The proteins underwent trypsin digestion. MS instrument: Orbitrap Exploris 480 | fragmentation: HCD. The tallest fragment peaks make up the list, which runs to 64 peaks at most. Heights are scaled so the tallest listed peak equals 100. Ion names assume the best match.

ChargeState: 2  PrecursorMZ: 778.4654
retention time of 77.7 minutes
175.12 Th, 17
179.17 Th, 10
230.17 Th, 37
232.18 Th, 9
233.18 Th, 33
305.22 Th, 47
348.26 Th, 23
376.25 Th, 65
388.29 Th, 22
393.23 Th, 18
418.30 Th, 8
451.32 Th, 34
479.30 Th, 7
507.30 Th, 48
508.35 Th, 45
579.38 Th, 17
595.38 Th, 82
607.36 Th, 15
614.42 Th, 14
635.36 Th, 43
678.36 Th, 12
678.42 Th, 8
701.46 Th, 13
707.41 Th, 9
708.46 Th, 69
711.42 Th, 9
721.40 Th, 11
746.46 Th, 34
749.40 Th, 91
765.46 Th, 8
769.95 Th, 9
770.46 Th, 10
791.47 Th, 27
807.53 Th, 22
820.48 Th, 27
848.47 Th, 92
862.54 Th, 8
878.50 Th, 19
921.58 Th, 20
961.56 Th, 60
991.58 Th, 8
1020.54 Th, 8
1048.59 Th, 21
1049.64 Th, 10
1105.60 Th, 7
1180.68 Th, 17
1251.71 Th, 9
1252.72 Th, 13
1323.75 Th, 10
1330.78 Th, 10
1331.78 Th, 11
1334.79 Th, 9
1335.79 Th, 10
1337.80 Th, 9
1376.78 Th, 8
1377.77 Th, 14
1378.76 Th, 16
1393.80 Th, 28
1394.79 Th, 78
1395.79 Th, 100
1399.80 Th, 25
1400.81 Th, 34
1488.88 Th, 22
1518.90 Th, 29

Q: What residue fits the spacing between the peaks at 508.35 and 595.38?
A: That is a gap of 87.03, so it matches serine (S) (residue mass 87.03).

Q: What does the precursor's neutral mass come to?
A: The value is 1554.916 Da, the product of (m/z − 1.00728) and 2.

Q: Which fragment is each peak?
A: 451.32 (y1+) | 508.35 (y2+) | 595.38 (y3+) | 708.46 (y4+) | 807.53 (y5+) | 921.58 (y6+) | 1049.64 (y7+) | 1180.68 (y8+) | 376.25 (b1+) | 507.30 (b2+) | 635.36 (b3+) | 749.40 (b4+) | 848.47 (b5+) | 961.56 (b6+) | 1048.59 (b7+) | 1105.60 (b8+) | 348.26 (a1+) | 479.30 (a2+) | 607.36 (a3+) | 721.40 (a4+) | 820.48 (a5+) | 769.95 (precursor-NH3++) | 305.22 (intact tag) | 770.46 (precursor-NH3++ 13C)

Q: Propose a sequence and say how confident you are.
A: (+304.21)-AMQNVLSGK(+304.21) [very high, 99%]

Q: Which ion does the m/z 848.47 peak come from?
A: m/z 848.47 is due to b5+, that is, the first 5 residues (AMQNV), charge 1+.

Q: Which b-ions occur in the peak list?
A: b1, b2, b3, b4, b5, b6, b7 and b8.